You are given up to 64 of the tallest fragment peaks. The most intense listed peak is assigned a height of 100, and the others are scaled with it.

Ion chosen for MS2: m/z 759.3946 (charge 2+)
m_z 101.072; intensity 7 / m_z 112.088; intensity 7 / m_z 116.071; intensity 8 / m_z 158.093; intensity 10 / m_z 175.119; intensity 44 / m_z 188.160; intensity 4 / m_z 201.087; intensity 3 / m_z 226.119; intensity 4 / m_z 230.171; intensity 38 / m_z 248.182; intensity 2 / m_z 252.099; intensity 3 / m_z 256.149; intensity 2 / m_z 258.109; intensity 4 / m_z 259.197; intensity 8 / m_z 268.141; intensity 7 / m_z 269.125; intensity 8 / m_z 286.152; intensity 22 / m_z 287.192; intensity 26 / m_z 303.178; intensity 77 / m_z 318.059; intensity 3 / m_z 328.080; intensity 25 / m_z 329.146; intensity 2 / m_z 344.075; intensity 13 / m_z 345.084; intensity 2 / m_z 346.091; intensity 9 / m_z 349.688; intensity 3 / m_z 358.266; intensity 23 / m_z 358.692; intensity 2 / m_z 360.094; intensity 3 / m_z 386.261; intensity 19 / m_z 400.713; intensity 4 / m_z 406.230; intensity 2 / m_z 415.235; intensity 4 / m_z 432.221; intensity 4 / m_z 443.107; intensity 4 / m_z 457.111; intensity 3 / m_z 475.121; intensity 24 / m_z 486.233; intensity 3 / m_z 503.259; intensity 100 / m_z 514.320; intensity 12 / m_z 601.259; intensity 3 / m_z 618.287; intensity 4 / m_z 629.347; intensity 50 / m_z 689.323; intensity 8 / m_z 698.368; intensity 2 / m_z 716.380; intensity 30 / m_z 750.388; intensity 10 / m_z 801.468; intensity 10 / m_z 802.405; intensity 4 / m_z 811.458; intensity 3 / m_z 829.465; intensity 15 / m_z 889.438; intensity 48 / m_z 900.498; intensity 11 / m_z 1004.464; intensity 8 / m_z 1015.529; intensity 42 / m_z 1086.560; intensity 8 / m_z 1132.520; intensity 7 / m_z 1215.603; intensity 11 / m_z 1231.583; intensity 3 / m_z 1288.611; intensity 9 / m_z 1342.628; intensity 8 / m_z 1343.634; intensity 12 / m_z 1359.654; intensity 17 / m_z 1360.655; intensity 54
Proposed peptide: (tmt)-GVQDSIADAEQR
Chance of being right: 99%
Modifications: a TMT 6/10/11-plex tag on the N-terminus
Molecular formula: C59[13C]4H105N18[15N]O24
Monoisotopic mass: 1516.7684 Da
Share of listed intensity explained: 74%
Source protein: Keratin, type II cytoskeletal 2 epidermal (Krt2, Q3TTY5)
Residues: 440-451
Protein's organism: Mus musculus
Neutral mass: 1516.775 Da
Residues the ladder does not order: none
Peak annotations:
175.119 → y(1)
303.178 → y(2)
432.221 → y(3)
503.259 → y(4)
618.287 → y(5)
689.323 → y(6)
802.405 → y(7)
889.438 → y(8)
1004.464 → y(9)
1132.520 → y(10)
287.192 → b(1)
386.261 → b(2)
514.320 → b(3)
629.347 → b(4)
716.380 → b(5)
829.465 → b(6)
900.498 → b(7)
1015.529 → b(8)
1086.560 → b(9)
1215.603 → b(10)
158.093 → y(1)-17
286.152 → y(2)-17
486.233 → y(4)-17
601.259 → y(5)-17
698.368 → b(5)-18
811.458 → b(6)-18
259.197 → a(1)
358.266 → a(2)
801.468 → a(6)
750.388 → p-18^2+
201.087 → int. AE
258.109 → int. EQ
329.146 → int. AEQ
101.072 → Q immonium
112.088 → R-17 immonium
230.171 → whole tag

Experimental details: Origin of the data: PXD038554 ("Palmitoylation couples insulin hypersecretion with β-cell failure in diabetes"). The sample originates from Mus musculus. Experimental condition: material: pancreatic islets; extract: acyl-RAC palmitoylated protein enrichment. Proteins were cut into peptides with trypsin. The instrument was Q Exactive HF.